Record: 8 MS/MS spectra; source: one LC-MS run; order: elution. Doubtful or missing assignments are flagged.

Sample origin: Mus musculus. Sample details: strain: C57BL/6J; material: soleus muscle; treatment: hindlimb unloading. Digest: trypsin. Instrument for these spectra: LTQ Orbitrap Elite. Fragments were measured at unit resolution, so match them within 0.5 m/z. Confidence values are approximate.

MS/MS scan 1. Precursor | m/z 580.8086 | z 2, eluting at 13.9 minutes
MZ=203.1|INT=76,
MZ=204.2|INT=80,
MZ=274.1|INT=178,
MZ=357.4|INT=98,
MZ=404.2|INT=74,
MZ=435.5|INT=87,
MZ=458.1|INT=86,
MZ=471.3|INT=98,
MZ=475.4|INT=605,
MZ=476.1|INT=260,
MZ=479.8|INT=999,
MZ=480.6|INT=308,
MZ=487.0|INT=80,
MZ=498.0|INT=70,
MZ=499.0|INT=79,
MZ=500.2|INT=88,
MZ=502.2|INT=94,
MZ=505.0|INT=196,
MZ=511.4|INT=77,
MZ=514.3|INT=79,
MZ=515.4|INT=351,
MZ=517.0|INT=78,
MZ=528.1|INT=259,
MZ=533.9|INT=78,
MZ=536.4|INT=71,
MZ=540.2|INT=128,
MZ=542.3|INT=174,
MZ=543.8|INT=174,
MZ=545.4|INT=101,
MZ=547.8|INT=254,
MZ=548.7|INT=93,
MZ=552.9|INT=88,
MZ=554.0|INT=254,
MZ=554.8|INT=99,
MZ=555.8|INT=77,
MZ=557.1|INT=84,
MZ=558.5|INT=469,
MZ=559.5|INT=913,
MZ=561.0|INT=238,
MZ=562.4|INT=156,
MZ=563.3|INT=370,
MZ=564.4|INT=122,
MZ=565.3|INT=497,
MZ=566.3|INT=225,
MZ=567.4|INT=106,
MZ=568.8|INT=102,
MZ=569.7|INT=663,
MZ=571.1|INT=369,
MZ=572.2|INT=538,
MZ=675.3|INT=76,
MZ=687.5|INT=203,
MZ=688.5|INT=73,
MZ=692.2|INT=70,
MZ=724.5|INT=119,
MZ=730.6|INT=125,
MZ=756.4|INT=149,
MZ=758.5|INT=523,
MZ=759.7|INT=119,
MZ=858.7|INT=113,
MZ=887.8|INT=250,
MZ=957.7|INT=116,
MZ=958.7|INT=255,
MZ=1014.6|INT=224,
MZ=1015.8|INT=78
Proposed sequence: no reliable match

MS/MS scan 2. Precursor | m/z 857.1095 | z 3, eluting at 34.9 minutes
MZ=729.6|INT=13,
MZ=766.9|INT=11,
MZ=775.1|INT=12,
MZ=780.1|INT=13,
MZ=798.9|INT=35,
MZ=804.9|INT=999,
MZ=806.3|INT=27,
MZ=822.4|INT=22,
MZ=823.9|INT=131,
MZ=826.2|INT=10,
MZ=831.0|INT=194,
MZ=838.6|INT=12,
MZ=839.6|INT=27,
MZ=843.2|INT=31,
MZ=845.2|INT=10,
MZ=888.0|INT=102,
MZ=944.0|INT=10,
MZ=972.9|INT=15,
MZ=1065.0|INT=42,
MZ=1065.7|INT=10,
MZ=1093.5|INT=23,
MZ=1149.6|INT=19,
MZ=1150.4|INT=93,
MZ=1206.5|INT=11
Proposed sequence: no confident match

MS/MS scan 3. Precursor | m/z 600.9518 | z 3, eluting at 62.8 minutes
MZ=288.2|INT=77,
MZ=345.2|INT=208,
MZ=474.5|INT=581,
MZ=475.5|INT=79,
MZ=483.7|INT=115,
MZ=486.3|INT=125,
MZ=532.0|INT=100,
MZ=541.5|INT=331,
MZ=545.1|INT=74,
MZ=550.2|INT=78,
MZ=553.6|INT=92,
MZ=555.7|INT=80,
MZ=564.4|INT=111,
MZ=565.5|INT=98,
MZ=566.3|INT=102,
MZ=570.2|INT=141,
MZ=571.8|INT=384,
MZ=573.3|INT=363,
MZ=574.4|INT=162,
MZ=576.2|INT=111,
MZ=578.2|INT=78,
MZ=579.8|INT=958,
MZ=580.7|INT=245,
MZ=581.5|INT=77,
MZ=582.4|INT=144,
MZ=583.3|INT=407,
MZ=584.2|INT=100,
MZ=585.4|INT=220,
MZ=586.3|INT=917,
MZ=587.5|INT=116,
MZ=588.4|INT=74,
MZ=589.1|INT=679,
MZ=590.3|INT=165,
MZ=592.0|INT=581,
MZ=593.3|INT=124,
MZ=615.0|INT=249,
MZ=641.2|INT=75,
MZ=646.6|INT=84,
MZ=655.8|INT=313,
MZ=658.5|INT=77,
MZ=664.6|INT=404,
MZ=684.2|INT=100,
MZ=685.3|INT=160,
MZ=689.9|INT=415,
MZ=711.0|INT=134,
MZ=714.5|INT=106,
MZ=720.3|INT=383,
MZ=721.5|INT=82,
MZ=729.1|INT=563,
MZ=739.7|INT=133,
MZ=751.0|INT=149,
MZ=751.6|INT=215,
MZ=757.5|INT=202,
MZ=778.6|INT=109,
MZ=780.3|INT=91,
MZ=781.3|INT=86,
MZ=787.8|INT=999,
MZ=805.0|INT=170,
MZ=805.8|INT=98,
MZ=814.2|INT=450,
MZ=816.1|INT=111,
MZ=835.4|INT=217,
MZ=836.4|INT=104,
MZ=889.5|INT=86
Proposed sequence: (cam)-NKDTGTYEDFVEGLR (tentative); or NK(cam)DTGTYEDFVEGLR (speculative); or NKDTGTYE(cam)DFVEGLR (speculative); or NKD(cam)TGTYEDFVEGLR (speculative)
Fragment ions, taking the likeliest candidate: 288.2 -> y2 | 345.2 -> y3 | 474.5 -> y4 | 573.3 -> y5 | 720.3 -> y6 | 835.4 -> y7 | 564.4 -> y9²⁺ | 751.6 -> y13²⁺ | 483.7 -> b8²⁺ | 541.5 -> b9²⁺ | 664.6 -> b11²⁺ | 729.1 -> b12²⁺ | 757.5 -> b13²⁺ | 814.2 -> b14²⁺ | 615.0 -> y10²⁺ or b10²⁺ | 475.5 -> y4+i | 574.4 -> y5+i | 836.4 -> y7+i

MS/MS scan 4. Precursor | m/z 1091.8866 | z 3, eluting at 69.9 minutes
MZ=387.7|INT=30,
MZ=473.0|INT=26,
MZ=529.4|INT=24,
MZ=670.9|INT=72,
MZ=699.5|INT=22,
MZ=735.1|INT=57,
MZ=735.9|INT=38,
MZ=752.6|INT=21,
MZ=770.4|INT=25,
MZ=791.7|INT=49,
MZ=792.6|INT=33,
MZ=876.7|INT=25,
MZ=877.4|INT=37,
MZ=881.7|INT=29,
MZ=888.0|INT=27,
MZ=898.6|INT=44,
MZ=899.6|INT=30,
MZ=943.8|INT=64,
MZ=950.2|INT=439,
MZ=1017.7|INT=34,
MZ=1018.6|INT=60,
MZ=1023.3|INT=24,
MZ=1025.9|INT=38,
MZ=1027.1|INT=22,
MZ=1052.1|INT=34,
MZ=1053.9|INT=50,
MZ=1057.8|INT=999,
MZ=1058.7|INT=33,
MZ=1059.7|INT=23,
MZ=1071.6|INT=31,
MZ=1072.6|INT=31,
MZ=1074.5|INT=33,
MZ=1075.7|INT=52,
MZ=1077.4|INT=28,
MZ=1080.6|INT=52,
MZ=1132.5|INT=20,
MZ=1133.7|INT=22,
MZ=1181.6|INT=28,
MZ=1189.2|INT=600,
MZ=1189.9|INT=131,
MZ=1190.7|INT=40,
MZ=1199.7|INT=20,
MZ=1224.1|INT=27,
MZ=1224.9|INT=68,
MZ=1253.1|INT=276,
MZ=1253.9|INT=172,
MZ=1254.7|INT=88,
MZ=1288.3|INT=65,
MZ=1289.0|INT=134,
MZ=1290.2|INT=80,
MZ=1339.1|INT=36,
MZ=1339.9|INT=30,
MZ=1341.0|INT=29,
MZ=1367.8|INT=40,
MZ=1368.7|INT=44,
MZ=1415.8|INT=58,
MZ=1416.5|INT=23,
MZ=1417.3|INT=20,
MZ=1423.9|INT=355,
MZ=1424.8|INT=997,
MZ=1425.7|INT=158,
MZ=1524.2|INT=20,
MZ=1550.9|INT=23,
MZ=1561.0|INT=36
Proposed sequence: GPSGEP(ox)GTAGAP(ox)GTAGPQGLLGAP(ox)GILGLP(ox)GSRGER (speculative)
Fragment ions: 387.7 -> y7²⁺ | 1057.8 -> y10 | 670.9 -> y13²⁺ | 876.7 -> y18²⁺ | 1017.7 -> y21²⁺ | 1224.1 -> y26²⁺ | 1253.1 -> y27²⁺ | 1288.3 -> y28²⁺ | 1423.9 -> y31²⁺ | 699.5 -> b8 | 770.4 -> b9 | 1058.7 -> y10+i

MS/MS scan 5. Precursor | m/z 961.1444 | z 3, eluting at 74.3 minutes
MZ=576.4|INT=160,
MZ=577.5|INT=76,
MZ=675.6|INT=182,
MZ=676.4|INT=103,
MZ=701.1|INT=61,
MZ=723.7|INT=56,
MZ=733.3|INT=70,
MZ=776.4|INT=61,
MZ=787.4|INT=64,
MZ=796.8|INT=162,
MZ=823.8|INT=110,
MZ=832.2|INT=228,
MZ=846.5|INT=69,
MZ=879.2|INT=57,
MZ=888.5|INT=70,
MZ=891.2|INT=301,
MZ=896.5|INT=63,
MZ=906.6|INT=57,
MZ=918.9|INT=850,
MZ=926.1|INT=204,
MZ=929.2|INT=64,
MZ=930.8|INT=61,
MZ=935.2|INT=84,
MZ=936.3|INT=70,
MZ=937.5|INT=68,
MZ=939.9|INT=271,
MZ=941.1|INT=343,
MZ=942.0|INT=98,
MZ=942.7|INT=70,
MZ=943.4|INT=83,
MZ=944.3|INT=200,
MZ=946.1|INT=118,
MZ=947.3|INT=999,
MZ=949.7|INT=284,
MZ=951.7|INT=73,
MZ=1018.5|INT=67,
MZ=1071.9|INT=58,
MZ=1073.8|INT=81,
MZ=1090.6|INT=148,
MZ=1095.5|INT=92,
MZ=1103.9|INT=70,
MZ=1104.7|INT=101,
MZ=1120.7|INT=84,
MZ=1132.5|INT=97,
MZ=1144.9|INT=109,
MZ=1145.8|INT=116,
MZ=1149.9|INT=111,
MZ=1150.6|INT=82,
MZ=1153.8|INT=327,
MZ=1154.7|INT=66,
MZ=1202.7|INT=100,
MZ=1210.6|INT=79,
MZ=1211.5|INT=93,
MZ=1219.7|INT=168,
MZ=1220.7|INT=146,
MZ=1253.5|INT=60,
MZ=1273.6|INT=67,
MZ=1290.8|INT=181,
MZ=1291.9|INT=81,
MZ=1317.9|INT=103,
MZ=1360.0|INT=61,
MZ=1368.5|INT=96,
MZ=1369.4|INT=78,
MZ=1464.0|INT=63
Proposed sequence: ALQEAHQQTLDDLQAEEDK(carb)VNTLTK (good)
Modified residues: carbamylation on K19
Formula: C120H197N35O47
Monoisotopic mass: 2880.4101 Da
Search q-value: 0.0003
Fragment ions: 576.4 -> y5 | 675.6 -> y6 | 846.5 -> y7 | 1090.6 -> y9 | 1219.7 -> y10 | 1290.8 -> y11 | 906.6 -> b8 | 1120.7 -> b10 | 796.8 -> b14²⁺ | 832.2 -> b15²⁺ | 896.5 -> b16²⁺ | 1018.5 -> b18²⁺ | 1153.8 -> b20²⁺ | 1210.6 -> b21²⁺ | 1317.9 -> b23²⁺ | 1368.5 -> b24²⁺ | 1202.7 -> y10-NH3 | 1273.6 -> y11-NH3 | 701.1 -> y12-H2O²⁺ | 888.5 -> b8-H2O | 577.5 -> y5+i | 1291.9 -> y11+i

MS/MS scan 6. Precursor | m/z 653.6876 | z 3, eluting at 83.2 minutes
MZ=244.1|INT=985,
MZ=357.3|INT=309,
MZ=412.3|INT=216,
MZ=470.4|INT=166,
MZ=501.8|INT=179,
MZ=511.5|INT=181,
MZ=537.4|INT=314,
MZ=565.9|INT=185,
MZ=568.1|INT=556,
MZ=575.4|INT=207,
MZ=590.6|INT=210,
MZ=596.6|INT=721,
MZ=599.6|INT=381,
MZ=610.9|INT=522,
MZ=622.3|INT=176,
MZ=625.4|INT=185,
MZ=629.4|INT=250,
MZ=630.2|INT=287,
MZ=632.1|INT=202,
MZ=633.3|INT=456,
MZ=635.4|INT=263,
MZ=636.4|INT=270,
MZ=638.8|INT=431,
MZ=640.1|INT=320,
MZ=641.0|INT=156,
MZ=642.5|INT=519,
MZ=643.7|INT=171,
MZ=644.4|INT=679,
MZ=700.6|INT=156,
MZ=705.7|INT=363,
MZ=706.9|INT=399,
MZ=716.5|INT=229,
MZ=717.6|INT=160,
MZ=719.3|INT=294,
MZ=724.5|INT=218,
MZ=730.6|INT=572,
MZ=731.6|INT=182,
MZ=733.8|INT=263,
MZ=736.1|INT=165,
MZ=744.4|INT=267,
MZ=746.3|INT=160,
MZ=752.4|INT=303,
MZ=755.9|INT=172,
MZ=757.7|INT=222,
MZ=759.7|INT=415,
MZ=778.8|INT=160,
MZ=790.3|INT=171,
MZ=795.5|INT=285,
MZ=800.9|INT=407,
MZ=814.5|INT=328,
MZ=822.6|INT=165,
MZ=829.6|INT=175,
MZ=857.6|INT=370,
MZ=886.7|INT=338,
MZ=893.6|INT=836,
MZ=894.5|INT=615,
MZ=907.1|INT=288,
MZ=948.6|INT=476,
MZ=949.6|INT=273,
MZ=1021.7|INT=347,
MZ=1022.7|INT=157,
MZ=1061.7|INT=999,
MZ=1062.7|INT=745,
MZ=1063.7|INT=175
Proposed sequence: (cam)-VKNLTEEMAGLDEIIVK (speculative); or VKNLTEEM(cam)AGLDEIIVK (speculative); or VK(cam)NLTEEMAGLDEIIVK (speculative)
Fragment ions, taking the likeliest candidate: 716.5 -> y6 | 829.6 -> y7 | 886.7 -> y8 | 501.8 -> b8²⁺ | 537.4 -> b9²⁺ | 565.9 -> b10²⁺ | 622.3 -> b11²⁺ | 744.4 -> b13²⁺ | 800.9 -> b14²⁺ | 857.6 -> b15²⁺ | 907.1 -> b16²⁺ | 724.5 -> y13²⁺ or b6-H2O

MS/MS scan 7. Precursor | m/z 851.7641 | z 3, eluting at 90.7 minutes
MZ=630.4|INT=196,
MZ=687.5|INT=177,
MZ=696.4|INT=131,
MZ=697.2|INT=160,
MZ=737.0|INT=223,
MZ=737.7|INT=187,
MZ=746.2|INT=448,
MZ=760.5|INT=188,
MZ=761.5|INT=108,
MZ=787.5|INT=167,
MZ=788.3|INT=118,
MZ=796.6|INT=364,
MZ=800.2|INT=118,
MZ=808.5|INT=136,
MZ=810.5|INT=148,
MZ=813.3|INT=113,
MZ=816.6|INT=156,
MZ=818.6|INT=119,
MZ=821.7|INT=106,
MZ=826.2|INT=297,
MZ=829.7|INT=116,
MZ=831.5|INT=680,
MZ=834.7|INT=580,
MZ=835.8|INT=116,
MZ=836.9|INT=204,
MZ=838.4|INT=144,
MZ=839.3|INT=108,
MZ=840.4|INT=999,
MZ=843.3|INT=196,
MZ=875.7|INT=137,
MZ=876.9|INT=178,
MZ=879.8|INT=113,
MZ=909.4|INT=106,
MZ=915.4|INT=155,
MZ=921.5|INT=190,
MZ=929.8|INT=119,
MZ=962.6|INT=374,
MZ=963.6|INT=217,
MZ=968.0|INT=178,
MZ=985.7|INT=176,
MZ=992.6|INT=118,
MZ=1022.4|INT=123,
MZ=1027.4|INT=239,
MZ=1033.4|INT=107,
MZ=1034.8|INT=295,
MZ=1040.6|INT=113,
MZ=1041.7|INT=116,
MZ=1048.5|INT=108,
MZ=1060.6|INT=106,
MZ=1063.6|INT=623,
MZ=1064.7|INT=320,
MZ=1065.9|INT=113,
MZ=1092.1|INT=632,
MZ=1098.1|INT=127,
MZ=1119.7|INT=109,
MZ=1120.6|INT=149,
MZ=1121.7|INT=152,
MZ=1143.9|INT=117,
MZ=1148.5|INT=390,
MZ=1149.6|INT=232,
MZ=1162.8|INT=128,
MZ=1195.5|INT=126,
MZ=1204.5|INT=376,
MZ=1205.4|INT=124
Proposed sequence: none found

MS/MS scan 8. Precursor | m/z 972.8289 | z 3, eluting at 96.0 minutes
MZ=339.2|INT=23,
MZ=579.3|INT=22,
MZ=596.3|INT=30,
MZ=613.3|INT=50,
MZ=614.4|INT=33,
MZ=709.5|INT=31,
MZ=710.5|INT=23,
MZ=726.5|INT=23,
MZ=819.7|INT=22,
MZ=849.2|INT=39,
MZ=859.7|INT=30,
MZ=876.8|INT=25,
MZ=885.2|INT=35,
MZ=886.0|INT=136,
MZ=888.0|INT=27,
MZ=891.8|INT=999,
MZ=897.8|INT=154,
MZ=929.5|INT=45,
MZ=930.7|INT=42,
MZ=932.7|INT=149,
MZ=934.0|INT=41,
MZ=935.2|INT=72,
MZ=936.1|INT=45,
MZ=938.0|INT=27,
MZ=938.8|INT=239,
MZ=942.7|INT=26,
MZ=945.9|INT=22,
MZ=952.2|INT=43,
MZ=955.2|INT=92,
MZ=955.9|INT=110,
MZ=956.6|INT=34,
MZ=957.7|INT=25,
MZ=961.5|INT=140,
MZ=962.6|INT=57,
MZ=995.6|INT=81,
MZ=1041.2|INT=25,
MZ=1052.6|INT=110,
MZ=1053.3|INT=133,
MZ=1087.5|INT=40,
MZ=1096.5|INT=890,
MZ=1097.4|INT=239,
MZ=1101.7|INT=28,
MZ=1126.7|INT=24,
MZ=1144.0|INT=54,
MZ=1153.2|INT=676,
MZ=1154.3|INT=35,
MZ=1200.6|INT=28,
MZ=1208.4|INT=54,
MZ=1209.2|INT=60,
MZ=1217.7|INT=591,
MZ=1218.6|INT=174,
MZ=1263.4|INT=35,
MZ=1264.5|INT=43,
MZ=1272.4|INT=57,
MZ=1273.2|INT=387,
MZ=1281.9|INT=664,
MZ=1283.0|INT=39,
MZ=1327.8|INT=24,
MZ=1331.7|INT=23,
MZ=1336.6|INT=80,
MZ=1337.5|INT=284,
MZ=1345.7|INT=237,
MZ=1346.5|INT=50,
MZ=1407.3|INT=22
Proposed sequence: NLQQEISDLTEQIAEGGKH(cam)IHELEK (speculative); or NLQQEISDLTEQIAEGGKHIH(cam)ELEK (speculative); or NLQQEISDLTEQIAEGGKHIHE(cam)LEK (speculative)
Fragment ions, taking the likeliest candidate: 888.0 -> y15²⁺ | 938.8 -> y16²⁺ | 1052.6 -> y18²⁺ | 1096.5 -> y19²⁺ | 613.3 -> b5 | 726.5 -> b6 | 1264.5 -> b22²⁺ | 339.2 -> b3-NH3 | 596.3 -> b5-NH3 | 1336.6 -> y23-H2O²⁺ or y23-NH3²⁺